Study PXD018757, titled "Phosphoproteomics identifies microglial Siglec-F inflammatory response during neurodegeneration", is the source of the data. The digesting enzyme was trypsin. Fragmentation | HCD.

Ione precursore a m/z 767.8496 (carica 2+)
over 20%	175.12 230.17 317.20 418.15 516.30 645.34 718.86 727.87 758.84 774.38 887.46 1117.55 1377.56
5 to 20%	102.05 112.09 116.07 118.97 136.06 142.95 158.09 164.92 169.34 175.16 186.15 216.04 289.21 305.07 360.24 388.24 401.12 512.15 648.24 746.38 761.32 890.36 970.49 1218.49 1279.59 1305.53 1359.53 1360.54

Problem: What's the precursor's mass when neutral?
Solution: Using (m/z − 1.00728) × 2, the mass is 1533.685 Da.

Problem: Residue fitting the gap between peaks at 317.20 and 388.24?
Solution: The peaks are 71.04 apart, matching alanine (A) with residue mass 71.04.

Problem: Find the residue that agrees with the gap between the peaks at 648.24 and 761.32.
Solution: Spacing 113.08 -> leucine or isoleucine (L/I), residue mass 113.08.

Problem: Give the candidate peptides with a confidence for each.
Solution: {"(+229.16)-SAQEEITEY(+79.97)R": "99%"}

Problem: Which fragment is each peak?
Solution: immonium E (102.05) | immonium R-NH3 (112.09) | y1-NH3 (158.09) | y1 (175.12) | immonium Y(ph) (216.04) | intact tag (230.17) | a1 (289.21) | b1 (317.20) | a2 (360.24) | b2 (388.24) | y2-NH3 (401.12) | y2 (418.15) | b3 (516.30) | b4 (645.34) | y4 (648.24) | prec-H3PO4 2+ (718.86) | a5 (746.38) | prec-H2O 2+ (758.84) | y5 (761.32) | b5 (774.38) | b6 (887.46) | y6 (890.36) | b7-H2O (970.49) | b8 (1117.55) | y9 (1218.49)

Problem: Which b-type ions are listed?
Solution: b1, b2, b3, b4, b5, b6 and b8.